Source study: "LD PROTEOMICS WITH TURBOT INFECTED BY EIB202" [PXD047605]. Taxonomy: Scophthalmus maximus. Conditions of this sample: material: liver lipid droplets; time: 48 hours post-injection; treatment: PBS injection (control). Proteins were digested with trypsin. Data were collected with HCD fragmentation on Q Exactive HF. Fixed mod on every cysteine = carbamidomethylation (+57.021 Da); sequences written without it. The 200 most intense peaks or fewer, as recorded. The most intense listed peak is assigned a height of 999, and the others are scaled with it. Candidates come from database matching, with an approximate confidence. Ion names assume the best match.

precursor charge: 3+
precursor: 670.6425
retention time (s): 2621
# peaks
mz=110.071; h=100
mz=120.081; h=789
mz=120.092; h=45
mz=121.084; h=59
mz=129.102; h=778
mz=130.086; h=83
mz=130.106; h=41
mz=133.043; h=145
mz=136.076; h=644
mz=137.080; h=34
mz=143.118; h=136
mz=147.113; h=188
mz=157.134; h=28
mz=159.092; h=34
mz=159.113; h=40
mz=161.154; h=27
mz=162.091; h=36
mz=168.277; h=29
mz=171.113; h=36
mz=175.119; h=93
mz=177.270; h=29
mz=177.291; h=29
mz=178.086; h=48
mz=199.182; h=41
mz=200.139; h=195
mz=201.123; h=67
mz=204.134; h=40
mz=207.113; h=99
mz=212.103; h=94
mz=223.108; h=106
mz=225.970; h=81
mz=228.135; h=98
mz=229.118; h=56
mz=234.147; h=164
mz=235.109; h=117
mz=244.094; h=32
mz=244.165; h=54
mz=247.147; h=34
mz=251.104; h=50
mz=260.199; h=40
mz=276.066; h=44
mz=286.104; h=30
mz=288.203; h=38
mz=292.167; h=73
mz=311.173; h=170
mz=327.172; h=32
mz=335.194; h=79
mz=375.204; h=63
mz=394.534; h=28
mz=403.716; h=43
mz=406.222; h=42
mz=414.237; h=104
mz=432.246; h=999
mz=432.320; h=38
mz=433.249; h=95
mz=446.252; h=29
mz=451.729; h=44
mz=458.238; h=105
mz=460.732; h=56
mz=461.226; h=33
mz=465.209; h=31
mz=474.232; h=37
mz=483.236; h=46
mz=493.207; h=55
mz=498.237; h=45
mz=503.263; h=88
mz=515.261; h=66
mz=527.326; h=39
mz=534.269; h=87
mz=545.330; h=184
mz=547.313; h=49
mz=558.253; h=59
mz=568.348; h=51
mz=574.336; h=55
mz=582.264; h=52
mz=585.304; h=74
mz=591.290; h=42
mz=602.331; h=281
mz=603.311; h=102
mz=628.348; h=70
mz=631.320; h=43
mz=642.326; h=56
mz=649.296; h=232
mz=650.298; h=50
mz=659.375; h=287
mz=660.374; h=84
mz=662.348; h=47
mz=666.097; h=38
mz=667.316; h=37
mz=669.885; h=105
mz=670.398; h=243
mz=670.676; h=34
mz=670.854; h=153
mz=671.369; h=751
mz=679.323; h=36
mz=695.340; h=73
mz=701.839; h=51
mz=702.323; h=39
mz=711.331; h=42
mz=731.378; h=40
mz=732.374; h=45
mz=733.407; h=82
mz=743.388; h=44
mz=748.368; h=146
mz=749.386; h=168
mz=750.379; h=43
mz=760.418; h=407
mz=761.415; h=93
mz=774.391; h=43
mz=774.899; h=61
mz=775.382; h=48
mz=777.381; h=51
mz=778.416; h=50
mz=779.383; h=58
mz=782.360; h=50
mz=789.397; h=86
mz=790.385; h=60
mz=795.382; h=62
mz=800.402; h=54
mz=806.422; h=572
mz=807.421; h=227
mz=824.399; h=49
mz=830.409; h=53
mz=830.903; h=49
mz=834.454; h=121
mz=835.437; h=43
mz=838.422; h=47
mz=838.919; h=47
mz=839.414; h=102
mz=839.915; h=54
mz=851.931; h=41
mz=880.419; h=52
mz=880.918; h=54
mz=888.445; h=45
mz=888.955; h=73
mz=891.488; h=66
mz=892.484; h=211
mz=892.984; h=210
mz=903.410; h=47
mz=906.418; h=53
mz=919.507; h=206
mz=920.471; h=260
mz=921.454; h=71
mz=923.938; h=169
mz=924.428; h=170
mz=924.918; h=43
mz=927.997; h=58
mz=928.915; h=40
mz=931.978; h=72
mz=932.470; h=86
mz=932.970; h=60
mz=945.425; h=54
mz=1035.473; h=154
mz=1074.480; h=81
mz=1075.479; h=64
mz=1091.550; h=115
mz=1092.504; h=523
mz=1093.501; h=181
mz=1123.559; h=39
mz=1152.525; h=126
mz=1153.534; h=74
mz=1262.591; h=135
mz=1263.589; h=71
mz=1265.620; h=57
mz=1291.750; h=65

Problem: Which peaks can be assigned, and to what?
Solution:
ion	m/z
y1	175.119
y2	288.203
y4	534.269
y5	649.296
y6	748.368
y10	1152.525
y11	1265.620
y12(2+)	701.839
y15(2+)	880.419
y16(2+)	923.938
b2	251.104
b8	945.425
y13-H2O(2+)	749.386
b10-H2O(2+)	558.253
a2	223.108
immonium H	110.071
immonium Y	136.076
immonium Y M+1	137.080
y5 M+1	650.298
y15(2+) M+1	880.918
y10 M+1	1153.534

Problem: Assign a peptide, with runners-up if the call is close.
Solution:
1. YSEDLHLSSTEVDDMIR (prob. 99%)
Apparently also in the isolation window: KYPNVFGIGDCTNLPTSK/3 at m/z 671.00, with y1 147.113, y2 234.147, b2 292.167, y3 335.194, y4 432.246, b4 503.263, y5 545.330, b5 602.331, y6 659.375, y7 760.418, b7 806.422, b8 919.507, b10 1091.550, y10 1092.504